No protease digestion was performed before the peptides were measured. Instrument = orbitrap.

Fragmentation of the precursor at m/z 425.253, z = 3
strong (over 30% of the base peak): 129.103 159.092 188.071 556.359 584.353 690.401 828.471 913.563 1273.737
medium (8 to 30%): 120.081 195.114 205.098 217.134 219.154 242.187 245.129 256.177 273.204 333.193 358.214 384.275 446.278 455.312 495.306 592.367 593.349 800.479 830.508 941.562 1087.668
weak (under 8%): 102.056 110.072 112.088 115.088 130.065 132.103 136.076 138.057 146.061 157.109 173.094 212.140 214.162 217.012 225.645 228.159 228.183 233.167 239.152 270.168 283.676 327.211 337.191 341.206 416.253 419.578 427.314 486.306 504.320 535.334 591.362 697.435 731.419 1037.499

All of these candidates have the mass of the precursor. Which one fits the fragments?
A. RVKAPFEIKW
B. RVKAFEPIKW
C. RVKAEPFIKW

Best fit: C
Matches (b and y ions) = 10 for A, 11 for B and 14 for C.

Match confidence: near certain, 99%
Interpreted peaks: y1 205.10 | y2 333.19 | y3 446.28 | y4 593.35 | y5 690.40 | b2 256.18 | b3 384.28 | b4 455.31 | b4++ 228.16 | b5 584.35 | b6++ 341.21 | b7 828.47 | b8 941.56 | b9++ 535.33 | y5-NH3++ 337.19 | b2-NH3 239.15 | b4-H2O++ 219.15 | b5-H2O++ 283.68 | a2 228.18 | a4 427.31 | a5 556.36 | a7 800.48 | a8 913.56 | precursor-NH3+++ 419.58 | internal PFI 358.21 | internal PFIK 486.31 | Imm-E 102.06 | Imm-R-NH3 112.09 | Imm-F 120.08 | Imm-W 159.09